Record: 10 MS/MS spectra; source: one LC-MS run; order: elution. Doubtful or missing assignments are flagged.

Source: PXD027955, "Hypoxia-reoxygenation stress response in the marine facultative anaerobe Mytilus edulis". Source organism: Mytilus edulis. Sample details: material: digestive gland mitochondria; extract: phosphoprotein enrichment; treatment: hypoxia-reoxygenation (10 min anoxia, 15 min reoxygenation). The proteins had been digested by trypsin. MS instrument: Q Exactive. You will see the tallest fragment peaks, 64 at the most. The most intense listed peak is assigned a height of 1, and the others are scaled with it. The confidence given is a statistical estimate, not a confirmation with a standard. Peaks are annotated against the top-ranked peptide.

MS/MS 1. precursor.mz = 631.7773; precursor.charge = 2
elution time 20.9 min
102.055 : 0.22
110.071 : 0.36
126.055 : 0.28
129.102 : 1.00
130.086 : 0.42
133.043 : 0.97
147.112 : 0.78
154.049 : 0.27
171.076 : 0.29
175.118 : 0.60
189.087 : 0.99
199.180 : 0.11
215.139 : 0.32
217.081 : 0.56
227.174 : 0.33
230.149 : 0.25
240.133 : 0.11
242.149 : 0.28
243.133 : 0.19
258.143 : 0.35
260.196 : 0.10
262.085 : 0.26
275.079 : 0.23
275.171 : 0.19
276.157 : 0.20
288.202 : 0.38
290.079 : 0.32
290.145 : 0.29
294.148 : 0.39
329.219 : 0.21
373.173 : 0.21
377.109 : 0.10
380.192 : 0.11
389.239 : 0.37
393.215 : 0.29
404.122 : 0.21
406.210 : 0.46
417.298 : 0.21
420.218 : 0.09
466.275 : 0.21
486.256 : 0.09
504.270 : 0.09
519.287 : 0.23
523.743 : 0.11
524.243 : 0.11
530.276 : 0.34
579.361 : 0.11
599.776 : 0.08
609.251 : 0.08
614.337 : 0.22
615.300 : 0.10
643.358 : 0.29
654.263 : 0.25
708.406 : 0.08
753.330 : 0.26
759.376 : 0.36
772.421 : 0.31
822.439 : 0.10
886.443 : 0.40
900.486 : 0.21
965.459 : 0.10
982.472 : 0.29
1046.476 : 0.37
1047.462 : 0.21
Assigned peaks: 102.055 E immonium; 110.071 H immonium; 129.102 y1-H2O; 130.086 y1-NH3; 133.043 C(cam) immonium; 147.112 y1; 189.087 a2; 217.081 b2; 230.149 y2-CH4SO; 294.148 y2; 329.219 y3-CH4SO; 377.109 b3; 380.192 int. ELH; 393.215 y3; 404.122 int. EC[+57.0215]N; 466.275 y4-CH4SO; 523.743 y8^2+; 524.243 y8^2+ isotope; 530.276 y4; 579.361 y5-CH4SO; 599.776 p-CH4SO^2+; 643.358 y5; 708.406 y6-CH4SO; 822.439 y7-CH4SO; 886.443 y7; 982.472 y8-CH4SO; 1046.476 y8
Match: SEC[+57.0215]NELHVM[+15.9949]K, probability 99%

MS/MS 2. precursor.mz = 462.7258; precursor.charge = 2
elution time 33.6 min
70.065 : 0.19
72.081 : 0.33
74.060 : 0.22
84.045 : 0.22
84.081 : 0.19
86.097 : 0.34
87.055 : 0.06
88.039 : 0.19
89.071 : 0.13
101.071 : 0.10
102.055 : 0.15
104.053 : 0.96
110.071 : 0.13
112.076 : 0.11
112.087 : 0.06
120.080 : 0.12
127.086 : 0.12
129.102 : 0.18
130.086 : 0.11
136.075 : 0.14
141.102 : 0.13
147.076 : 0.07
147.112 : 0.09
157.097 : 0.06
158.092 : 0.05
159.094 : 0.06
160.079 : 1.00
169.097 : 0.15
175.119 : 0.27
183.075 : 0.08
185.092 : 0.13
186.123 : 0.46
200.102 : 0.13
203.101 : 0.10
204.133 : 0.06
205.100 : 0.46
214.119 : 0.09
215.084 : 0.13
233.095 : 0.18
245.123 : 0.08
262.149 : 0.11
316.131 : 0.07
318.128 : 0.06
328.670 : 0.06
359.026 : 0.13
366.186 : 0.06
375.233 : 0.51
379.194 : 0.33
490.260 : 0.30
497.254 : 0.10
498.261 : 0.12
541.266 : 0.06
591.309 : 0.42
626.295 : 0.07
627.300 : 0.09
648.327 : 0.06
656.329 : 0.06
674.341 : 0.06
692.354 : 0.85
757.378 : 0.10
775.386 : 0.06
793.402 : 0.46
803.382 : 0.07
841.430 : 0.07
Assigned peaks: 74.060 T immonium; 86.097 L/I immonium; 88.039 D immonium; 104.053 M immonium; 112.087 R-NH3 immonium; 158.092 y1-NH3; 175.119 y1; 185.092 int. TT-H2O; 203.101 int. TT; 205.100 a2; 215.084 b2-H2O; 233.095 b2; 245.123 y2-NH3; 262.149 y2; 316.131 b3-H2O; 318.128 int. TTD; 375.233 y3; 490.260 y4; 591.309 y5; 674.341 y6-H2O; 692.354 y6; 775.386 y7-H2O; 793.402 y7
Match: MTTTDLSR, probability 99%

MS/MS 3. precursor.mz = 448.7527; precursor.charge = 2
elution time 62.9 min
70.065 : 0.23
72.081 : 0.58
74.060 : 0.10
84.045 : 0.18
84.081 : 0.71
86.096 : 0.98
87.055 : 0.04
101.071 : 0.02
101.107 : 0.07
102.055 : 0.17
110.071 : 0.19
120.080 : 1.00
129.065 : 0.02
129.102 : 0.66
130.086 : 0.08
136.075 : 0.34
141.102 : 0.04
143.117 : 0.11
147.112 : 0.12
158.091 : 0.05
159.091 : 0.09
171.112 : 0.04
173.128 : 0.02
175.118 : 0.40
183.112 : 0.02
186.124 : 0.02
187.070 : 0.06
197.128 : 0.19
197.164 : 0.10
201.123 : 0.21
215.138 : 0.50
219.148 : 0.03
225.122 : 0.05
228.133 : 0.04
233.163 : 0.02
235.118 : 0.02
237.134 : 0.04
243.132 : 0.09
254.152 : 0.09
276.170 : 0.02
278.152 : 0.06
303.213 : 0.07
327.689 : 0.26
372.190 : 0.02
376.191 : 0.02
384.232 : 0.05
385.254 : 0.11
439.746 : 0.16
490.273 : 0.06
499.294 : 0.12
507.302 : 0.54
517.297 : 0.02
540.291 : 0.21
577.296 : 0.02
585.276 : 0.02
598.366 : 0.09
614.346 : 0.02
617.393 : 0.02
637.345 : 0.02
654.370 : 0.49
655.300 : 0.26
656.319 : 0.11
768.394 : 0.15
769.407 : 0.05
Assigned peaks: 84.045 E-H2O immonium; 84.081 K-NH3 immonium; 86.096 L/I immonium; 101.107 K immonium; 102.055 a1; 120.080 F immonium; 158.091 y1-NH3; 175.118 y1; 215.138 a2; 225.122 b2-H2O; 243.132 b2; 254.152 y4^2+; 276.170 int. FK; 303.213 y2; 327.689 y5^2+; 372.190 b3-H2O; 384.232 y6^2+; 439.746 p-H2O^2+; 490.273 y4-NH3; 507.302 y4; 637.345 y5-NH3; 654.370 y5
Match: ELFGFKR, probability 75%; else KIDFFAR, probability 20%

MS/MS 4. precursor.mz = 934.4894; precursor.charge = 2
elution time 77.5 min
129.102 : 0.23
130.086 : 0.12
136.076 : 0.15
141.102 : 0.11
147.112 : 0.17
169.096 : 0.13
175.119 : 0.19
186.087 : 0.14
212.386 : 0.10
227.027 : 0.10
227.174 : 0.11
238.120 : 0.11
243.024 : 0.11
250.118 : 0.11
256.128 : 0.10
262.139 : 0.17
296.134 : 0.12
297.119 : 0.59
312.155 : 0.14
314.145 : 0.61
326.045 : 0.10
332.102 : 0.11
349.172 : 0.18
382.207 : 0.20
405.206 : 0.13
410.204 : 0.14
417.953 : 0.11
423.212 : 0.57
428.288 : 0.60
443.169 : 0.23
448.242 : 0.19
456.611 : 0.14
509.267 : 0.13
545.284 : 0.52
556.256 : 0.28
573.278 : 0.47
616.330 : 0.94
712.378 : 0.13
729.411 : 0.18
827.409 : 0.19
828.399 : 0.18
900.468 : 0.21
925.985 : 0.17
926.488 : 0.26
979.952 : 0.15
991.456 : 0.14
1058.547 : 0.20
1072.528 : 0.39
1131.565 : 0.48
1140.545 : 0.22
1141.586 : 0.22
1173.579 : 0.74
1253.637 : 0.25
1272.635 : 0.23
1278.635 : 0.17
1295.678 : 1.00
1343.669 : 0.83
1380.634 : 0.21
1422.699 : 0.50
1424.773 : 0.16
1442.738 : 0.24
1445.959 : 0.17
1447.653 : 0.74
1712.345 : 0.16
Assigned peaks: 129.102 y1-H2O; 130.086 y1-NH3; 147.112 y1; 169.096 b2-NH3; 238.120 int. PGT-H2O; 256.128 int. PGT; 262.139 y2; 312.155 int. PVD; 332.102 int. GC[+57.0215]N; 349.172 y3; 382.207 int. NLPG; 443.169 b4-NH3; 448.242 y4; 545.284 a5; 556.256 b5-NH3; 573.278 b5; 616.330 y6; 712.378 y7-NH3; 729.411 y7; 827.409 y8-NH3; 828.399 b8; 926.488 y9-NH3; 1295.678 y13
Match: KGC[+57.0215]NLPGTPVDLPAVSDK, probability 90%

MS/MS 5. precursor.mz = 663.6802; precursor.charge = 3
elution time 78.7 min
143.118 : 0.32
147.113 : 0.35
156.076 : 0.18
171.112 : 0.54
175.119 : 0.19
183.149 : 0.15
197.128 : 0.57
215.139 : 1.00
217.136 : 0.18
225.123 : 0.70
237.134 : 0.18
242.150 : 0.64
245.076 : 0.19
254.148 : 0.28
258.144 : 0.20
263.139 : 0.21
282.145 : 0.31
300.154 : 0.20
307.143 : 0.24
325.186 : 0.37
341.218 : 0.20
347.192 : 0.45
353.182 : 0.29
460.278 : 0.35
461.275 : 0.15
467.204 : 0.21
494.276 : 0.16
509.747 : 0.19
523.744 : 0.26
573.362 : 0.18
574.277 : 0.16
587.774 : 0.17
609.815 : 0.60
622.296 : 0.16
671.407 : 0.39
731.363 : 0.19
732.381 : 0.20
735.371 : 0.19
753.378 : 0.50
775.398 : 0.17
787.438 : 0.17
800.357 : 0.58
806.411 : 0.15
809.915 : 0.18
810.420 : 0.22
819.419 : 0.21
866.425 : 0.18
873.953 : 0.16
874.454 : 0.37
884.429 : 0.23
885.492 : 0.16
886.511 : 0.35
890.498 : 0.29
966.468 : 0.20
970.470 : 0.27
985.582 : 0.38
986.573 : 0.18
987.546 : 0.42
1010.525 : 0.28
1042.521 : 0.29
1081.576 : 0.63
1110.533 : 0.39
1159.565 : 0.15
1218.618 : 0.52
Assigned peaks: 147.113 y1; 215.139 a2; 225.123 b2-H2O; 242.150 int. LGA; 258.144 y2-H2O; 282.145 b3-H2O; 300.154 b3; 347.192 y3; 353.182 b4-H2O; 460.278 y4; 573.362 y5; 609.815 y11^2+; 753.378 y14^2+; 809.915 y15^2+; 810.420 y15^2+ isotope; 873.953 y17^2+; 1010.525 y9; 1081.576 y10; 1218.618 y11
Match: ELGALGMVHAENGHLIAEK, probability 99%

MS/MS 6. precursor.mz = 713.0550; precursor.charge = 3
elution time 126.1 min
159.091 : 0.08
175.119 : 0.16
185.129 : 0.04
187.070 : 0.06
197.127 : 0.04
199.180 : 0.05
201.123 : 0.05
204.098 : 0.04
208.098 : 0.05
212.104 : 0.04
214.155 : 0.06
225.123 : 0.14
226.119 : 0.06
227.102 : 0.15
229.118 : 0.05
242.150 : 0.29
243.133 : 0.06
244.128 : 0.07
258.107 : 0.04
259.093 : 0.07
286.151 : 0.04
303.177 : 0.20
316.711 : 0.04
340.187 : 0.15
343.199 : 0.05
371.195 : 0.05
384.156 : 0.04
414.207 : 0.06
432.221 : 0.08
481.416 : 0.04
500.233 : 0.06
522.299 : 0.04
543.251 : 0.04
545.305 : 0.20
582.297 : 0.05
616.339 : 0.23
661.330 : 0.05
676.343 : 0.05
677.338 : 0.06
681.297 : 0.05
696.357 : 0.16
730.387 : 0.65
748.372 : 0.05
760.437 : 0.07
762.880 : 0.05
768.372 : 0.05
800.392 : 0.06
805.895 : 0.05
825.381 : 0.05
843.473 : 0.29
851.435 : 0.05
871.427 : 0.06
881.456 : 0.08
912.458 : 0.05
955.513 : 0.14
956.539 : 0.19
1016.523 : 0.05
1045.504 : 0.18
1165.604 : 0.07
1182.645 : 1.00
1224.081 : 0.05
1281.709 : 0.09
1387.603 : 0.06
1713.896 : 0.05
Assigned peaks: 175.119 y1; 185.129 int. AI; 197.127 int. VP; 201.123 int. ID-CO; 208.098 y3-NH3^2+; 214.155 a2; 225.123 b2-NH3; 227.102 int. PE; 229.118 int. ID; 242.150 b2; 243.133 int. EI; 244.128 int. DK; 258.107 int. QE; 259.093 int. EE; 286.151 y2-NH3; 303.177 y2; 340.187 int. PEL; 343.199 a3; 371.195 b3; 414.207 y3-H2O; 432.221 y3; 500.233 b4; 545.305 y4; 582.297 b10-H2O^2+; 616.339 y5; 730.387 y6; 843.473 y7; 955.513 b8; 956.539 y8; 1165.604 y10-NH3; 1182.645 y10; 1281.709 y11
Match: LQEEIDKVPELINAIEQR, probability 99%

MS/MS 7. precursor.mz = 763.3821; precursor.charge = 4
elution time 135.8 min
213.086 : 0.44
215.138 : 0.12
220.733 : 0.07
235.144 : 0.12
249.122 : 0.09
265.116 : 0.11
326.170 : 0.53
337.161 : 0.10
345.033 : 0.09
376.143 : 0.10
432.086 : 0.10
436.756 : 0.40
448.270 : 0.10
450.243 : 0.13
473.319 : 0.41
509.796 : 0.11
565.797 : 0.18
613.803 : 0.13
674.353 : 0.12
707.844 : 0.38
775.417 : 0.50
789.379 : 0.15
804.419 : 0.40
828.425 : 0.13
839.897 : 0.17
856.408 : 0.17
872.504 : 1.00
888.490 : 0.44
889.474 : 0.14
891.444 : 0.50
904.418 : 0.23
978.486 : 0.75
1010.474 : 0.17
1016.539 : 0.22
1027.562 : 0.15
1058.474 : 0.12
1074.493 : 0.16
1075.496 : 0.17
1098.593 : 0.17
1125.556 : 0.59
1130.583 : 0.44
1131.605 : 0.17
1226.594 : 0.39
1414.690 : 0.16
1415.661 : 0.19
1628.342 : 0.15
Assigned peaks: 213.086 b2; 249.122 int. TF; 265.116 int. TY; 326.170 b3; 337.161 int. QHA; 450.243 int. LQHA; 473.319 y4; 565.797 b10^2+; 613.803 y11^2+; 707.844 y13^2+; 775.417 b7; 789.379 y14^2+; 804.419 y7; 839.897 y15^2+; 888.490 b8; 891.444 y8; 904.418 y16^2+; 978.486 y9; 1016.539 b9; 1125.556 y10; 1130.583 b10; 1226.594 y11; 1414.690 y13
Match: DPILQHAIQNIETYSTTFSSSEDGIKR, probability 99%

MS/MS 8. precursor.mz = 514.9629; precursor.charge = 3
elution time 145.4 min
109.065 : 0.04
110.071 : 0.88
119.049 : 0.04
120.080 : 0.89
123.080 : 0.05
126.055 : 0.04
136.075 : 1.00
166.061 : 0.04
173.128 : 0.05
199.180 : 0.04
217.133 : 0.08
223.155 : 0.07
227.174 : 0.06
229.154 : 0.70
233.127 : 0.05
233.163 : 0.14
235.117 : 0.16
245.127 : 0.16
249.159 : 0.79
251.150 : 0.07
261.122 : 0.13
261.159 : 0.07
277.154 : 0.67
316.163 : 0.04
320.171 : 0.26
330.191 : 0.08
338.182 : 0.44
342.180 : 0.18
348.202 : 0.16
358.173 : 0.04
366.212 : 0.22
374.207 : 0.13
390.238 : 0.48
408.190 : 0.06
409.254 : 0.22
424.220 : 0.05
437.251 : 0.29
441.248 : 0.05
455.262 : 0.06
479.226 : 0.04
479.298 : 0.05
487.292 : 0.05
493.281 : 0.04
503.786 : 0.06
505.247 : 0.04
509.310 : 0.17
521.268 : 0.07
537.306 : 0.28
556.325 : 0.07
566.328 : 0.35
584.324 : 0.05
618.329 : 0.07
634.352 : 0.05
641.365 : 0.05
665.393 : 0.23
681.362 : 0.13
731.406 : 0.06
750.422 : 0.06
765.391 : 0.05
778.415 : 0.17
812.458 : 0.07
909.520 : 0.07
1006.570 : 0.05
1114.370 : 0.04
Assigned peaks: 110.071 H immonium; 120.080 F immonium; 136.075 Y immonium; 199.180 int. II-CO; 217.133 int. FP-CO; 223.155 int. IH-CO; 227.174 int. II; 229.154 y2; 233.163 int. IF-CO; 235.117 int. HP; 245.127 int. FP; 249.159 a2; 251.150 int. IH; 261.159 int. IF; 277.154 b2; 320.171 int. SIH-H2O; 338.182 int. SIH; 342.180 int. FPP; 348.202 y3-H2O; 366.212 y3; 390.238 b3; 437.251 int. VSIH; 441.248 int. PPFV; 455.262 y8^2+; 479.298 y4; 503.786 y9^2+; 509.310 a4; 537.306 b4; 566.328 y5; 634.352 b5; 641.365 int. PPFVSI; 665.393 y6; 731.406 b6; 812.458 y7; 909.520 y8; 1006.570 y9
Match: YIIFPPFVSIHPL, probability 99%

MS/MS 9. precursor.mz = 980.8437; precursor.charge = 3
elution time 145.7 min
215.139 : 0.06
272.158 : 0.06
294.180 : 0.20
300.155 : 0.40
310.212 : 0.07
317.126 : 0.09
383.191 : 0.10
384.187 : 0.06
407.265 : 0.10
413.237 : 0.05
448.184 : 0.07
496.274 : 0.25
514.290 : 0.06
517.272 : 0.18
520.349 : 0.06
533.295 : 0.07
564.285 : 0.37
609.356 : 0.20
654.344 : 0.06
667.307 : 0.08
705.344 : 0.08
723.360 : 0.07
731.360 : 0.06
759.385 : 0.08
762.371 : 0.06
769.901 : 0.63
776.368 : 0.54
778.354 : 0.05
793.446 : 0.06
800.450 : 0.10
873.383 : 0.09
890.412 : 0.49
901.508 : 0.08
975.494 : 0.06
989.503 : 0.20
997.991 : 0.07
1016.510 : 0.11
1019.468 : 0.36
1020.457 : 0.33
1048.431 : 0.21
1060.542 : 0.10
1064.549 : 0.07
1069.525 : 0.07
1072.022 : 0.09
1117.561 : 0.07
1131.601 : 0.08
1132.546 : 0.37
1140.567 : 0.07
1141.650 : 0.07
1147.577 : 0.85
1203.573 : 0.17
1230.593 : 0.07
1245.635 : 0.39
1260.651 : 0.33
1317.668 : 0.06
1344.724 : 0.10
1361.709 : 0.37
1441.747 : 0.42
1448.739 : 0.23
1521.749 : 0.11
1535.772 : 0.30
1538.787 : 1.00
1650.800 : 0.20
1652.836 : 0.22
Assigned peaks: 215.139 int. LT; 272.158 a3; 294.180 int. PPV; 300.155 b3; 310.212 int. PVL; 407.265 int. PPVL; 413.237 b4; 496.274 b5-H2O; 514.290 b5; 520.349 int. PPVLL; 564.285 y4; 609.356 b6-H2O; 769.901 y13^2+; 776.368 y6; 873.383 y7-NH3; 890.412 y7; 1019.468 y8; 1069.525 y19-H2O^2+; 1132.546 y9; 1245.635 y10; 1441.747 y12; 1521.749 y13-NH3; 1538.787 y13; 1652.836 y14
Match: DAILTITGAM[+15.9949]ATLNPPVLLENPDNQFR, probability 90%

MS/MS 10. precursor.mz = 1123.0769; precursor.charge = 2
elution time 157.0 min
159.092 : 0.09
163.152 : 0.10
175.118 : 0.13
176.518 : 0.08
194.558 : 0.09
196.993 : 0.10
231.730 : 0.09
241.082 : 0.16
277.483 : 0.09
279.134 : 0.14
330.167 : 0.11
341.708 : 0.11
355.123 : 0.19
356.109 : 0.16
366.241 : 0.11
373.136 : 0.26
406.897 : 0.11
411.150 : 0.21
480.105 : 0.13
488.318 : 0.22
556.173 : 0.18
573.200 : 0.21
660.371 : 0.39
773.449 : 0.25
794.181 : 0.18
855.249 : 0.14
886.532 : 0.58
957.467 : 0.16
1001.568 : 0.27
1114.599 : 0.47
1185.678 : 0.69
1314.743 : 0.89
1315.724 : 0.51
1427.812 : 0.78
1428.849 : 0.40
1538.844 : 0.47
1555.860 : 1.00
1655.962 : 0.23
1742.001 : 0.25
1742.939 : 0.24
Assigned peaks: 175.118 y1; 241.082 b2-NH3; 355.123 b3-H2O; 356.109 b3-NH3; 373.136 b3; 488.318 y4; 573.200 b5-H2O; 660.371 y6; 773.449 y7; 886.532 y8; 1001.568 y9; 1185.678 y11; 1314.743 y12; 1427.812 y13; 1538.844 y14-NH3; 1555.860 y14; 1742.001 y16
Match: QEDMSVQLEALDILGDLLSR, probability 99%